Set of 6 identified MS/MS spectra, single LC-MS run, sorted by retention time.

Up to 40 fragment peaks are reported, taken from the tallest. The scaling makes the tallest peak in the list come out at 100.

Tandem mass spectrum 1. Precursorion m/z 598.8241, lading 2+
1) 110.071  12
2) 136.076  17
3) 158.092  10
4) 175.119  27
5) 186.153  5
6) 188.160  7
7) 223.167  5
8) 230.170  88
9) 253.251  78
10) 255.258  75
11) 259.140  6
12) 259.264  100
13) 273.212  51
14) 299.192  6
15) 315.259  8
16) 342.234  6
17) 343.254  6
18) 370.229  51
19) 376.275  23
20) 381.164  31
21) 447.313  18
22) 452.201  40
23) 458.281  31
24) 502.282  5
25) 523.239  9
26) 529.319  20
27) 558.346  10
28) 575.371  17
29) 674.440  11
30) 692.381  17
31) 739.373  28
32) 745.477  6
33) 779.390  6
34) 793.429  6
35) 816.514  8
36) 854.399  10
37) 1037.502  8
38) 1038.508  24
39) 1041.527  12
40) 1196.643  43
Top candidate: [+229.1629]-IDAYTQTR
Posterior probability: 0.90
Peak annotations:
whole tag	230.170
p	1196.643
b2	458.281
y6	739.373
y1	175.119
b3	529.319
b4	692.381
imm Y	136.076
y1-17	158.092
y7	854.399
a1	315.259
b5	793.429
b1	343.254
y2-17	259.140

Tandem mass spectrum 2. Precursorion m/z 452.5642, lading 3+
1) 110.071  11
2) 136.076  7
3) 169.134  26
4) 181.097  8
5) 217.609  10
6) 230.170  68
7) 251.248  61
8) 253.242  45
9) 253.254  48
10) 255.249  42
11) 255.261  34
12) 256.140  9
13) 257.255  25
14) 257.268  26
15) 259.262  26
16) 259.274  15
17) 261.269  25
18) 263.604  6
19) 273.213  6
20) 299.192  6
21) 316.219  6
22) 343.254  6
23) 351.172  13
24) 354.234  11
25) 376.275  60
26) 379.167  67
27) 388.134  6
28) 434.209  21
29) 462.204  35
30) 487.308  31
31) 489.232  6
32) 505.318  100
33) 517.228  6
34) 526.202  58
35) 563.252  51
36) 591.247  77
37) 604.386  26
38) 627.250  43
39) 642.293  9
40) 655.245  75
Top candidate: [+229.1629]-C[+45.9877]M[+15.9949]EPVEK[+229.1629]
Posterior probability: 0.90
Peak annotations:
y2	505.318
b3-64	591.247
b3	655.245
whole tag	230.170
b1	379.167
y1	376.275
b2	526.202
a3	627.250
b2-64	462.204
y2-18	487.308
y3	604.386
a1	351.172

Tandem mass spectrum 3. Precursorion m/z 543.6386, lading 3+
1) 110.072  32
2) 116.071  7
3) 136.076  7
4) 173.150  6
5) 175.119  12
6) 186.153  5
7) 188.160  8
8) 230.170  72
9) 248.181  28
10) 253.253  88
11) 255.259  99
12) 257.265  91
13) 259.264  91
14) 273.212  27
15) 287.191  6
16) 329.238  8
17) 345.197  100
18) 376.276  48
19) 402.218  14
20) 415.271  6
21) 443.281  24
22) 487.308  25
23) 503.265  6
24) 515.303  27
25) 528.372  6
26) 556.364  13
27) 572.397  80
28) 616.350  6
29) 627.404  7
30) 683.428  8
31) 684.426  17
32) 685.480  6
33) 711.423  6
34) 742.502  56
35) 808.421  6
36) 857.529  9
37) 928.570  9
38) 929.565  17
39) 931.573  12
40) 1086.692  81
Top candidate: [+229.1629]-VNLAGHEEYIVR
Posterior probability: 0.90
Peak annotations:
whole tag	230.170
imm H	110.072
b2	443.281
b5	684.426
b3	556.364
y1	175.119
b1	329.238
imm Y	136.076
b4	627.404
a3	528.372
y6	808.421

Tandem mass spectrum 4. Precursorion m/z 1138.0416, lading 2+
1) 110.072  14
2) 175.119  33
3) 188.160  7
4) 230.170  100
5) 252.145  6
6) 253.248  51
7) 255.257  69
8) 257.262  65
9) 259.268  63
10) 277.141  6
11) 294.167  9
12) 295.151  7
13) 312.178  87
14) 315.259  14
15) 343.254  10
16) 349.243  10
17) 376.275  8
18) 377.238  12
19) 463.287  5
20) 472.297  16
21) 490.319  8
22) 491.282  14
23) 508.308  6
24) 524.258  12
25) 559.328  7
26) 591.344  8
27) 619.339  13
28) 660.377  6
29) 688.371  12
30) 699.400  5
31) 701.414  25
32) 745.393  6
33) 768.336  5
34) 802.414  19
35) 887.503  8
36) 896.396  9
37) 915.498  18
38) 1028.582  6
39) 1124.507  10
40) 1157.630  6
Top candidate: [+229.1629]-FNQC[+45.9877]QLDSINALEPDHR
Posterior probability: 0.90
Peak annotations:
whole tag	230.170
y2	312.178
y1	175.119
b2	491.282
imm H	110.072
b3	619.339
b1	377.238
y4	524.258
a1	349.243
b7	1124.507
b5	896.396
y2-18	294.167
a3	591.344
y2-17	295.151
a2	463.287
b4	768.336

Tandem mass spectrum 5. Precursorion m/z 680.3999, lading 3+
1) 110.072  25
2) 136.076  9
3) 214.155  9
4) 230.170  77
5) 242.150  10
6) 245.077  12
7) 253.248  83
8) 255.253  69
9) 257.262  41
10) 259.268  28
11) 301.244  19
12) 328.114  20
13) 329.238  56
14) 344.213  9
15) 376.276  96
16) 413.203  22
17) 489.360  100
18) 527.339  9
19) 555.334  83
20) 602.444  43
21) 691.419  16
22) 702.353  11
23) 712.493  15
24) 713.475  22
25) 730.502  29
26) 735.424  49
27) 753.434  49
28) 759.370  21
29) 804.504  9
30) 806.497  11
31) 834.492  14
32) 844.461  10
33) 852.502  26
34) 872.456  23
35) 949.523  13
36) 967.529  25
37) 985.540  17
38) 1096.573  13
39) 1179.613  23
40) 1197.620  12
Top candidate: [+229.1629]-LEDDGILLHIDLSK[+229.1629]
Posterior probability: 0.98
Peak annotations:
y1	376.276
whole tag	230.170
imm H	110.072
b7-18	967.529
b6	872.456
b5	759.370
b7	985.540
y4	691.419
b4	702.353
a6	844.461
y5	804.504
Probably mixed in: [+229.1629]-VPEPTVDETIQILK[+229.1629] (3+), giving y2 489.360, b3 555.334, y3 602.444, y4 730.502, b5 753.434, b6 852.502, b8 1096.573, b9 1197.620

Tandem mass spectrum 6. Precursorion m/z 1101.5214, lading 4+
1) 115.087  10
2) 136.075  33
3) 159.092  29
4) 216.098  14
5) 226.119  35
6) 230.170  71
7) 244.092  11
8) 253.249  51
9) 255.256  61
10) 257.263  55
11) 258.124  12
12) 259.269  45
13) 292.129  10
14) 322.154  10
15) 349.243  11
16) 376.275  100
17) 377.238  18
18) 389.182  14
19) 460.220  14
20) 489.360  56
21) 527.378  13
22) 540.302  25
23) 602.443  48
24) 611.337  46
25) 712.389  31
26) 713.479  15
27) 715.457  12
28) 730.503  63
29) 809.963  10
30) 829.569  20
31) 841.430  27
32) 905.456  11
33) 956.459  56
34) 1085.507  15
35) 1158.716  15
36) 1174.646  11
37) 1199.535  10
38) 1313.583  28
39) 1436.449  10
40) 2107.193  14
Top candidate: [+229.1629]-FYATEDENNSSQDYDGTAWYQAPQYATNNVQLLK[+229.1629]
Posterior probability: 0.90
Peak annotations:
y1	376.275
whole tag	230.170
y4	730.503
y2	489.360
b6	956.459
y3	602.443
b3	611.337
internal PQ	226.119
imm Y	136.075
b4	712.389
imm W	159.092
b9	1313.583
b5	841.430
b2	540.302
y5	829.569
b1	377.238
y4-17	713.479
y8	1158.716
b7	1085.507
internal PQY	389.182
internal SQ	216.098
internal YQAP	460.220
internal AW	258.124
internal EN	244.092
a1	349.243
internal YQ	292.129
b8	1199.535

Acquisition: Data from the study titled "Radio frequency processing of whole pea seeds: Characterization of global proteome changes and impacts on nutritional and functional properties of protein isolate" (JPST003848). organism=Lathyrus oleraceus subsp. oleraceus. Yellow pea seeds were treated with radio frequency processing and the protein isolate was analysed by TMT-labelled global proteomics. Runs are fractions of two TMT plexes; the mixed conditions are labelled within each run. The proteins underwent trypsin digestion. Source instrument: Q Exactive.